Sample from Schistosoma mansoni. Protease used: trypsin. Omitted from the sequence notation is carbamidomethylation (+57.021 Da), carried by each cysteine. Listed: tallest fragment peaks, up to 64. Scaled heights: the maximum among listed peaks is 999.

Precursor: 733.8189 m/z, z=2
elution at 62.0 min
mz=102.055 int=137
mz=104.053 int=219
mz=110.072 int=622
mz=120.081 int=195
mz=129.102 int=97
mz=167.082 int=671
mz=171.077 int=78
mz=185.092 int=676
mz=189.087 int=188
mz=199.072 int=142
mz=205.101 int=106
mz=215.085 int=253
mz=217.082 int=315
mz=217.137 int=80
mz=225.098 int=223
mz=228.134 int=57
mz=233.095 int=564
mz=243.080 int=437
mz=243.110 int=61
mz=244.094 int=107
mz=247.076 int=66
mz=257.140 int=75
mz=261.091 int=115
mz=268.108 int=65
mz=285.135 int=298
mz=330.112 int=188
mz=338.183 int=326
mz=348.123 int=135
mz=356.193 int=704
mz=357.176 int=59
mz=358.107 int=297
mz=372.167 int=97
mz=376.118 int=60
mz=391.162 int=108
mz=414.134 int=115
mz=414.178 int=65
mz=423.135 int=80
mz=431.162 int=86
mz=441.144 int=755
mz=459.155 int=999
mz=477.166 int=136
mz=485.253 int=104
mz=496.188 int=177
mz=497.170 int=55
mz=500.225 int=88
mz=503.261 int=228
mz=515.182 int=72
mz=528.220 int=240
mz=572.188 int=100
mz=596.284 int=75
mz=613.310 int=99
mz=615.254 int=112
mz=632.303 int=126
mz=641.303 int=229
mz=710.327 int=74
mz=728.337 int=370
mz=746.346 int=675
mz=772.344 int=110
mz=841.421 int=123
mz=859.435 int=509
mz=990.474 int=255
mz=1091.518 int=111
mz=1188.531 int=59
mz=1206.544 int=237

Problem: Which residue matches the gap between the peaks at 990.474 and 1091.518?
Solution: Between the peaks lies a gap of 101.044, matching threonine (T), for which the residue mass is 101.048.

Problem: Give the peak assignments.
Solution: 102.055 [a1]; 104.053 [imm. M]; 110.072 [imm. H]; 120.081 [imm. F]; 189.087 [int(DT-CO)]; 199.072 [int(DT-H2O)]; 217.082 [int(DT)]; 225.098 [int(HS)]; 228.134 [int(IN)]; 233.095 [a2]; 243.080 [b2-H2O]; 244.094 [int(NE)]; 247.076 [int(MD)]; 257.140 [int(FH-CO)]; 261.091 [b2]; 285.135 [int(FH)]; 338.183 [y3-H2O]; 348.123 [a3]; 356.193 [y3]; 357.176 [int(INE)]; 358.107 [b3-H2O]; 372.167 [int(FHS)]; 376.118 [b3]; 391.162 [int(NEF)]; 414.178 [int(EFH)]; 459.155 [b4-H2O]; 477.166 [b4]; 485.253 [y4-H2O]; 503.261 [y4]; 528.220 [int(NEFH)]; 632.303 [y5]; 728.337 [y6-H2O]; 746.346 [y6]; 841.421 [y7-H2O]; 859.435 [y7]; 990.474 [y8]; 1091.518 [y9]; 1188.531 [y10-H2O]; 1206.544 [y10]

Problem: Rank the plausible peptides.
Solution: EMDTMINEFHSI (prob. 0.99)